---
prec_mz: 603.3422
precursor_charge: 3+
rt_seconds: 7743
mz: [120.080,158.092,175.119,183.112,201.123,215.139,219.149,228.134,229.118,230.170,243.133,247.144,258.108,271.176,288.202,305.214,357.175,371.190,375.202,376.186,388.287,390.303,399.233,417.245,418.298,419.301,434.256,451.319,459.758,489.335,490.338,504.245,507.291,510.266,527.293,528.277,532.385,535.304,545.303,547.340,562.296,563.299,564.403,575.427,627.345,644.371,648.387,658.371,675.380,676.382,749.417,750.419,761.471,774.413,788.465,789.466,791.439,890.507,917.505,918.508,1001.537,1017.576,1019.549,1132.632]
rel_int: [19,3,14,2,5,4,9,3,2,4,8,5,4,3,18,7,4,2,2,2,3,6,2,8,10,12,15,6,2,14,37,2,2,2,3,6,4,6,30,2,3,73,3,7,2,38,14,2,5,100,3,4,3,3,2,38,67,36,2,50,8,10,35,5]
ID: [TMTpro]-EEIIEVFVQELR (confident)
Mods: a TMTpro tag on the N-terminus | Formula: C76[13C]7H135N17[15N]2O25 | Theoretical neutral mass: 1807.0052 Da | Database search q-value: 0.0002 | Protein: Vasodilator-stimulated phosphoprotein (Vasp, P70460) | Position in protein: 359-370 | Species: Mus musculus | Measured neutral mass: 1807.005 Da
Peak annotations: imm. F (120.080), y1-NH3 (158.092), y1 (175.119), int(EV-CO) (201.123), int(EI-CO) (215.139), int(VF-CO) (219.149), int(VQ) (228.134), int(EV) (229.118), int(EI) (243.133), int(VF) (247.144), int(QE) (258.108), y2-NH3 (271.176), y2 (288.202), intact tag (305.214), int(VQE) (357.175), int(QEL) (371.190), int(FVQ) (375.202), int(EVF) (376.186), y3-H2O (399.233), y3 (417.245), b1 (434.256), int(FVQE) (504.245), y4-H2O (527.293), y4-NH3 (528.277), a2 (535.304), y4 (545.303), b2 (563.299), y5-NH3 (627.345), y5 (644.371), a3 (648.387), b3-H2O (658.371), b3 (676.382), a4 (761.471), y6-NH3 (774.413), b4 (789.466), y6 (791.439), y7 (890.507), b5 (918.508), y8-H2O (1001.537), b6 (1017.576), y8 (1019.549), y9 (1132.632)

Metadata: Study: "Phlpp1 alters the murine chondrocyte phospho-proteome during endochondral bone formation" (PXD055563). This one is from Mus musculus. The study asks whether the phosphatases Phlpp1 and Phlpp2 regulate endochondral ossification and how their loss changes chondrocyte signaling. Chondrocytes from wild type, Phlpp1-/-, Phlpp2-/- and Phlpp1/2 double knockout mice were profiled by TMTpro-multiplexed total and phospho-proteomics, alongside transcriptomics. Conditions of this sample: material: chondrocytes; extract: total protein (unenriched); fraction: 01. For digestion, trypsin was used. The mass spectrometer was Orbitrap Fusion Lumos.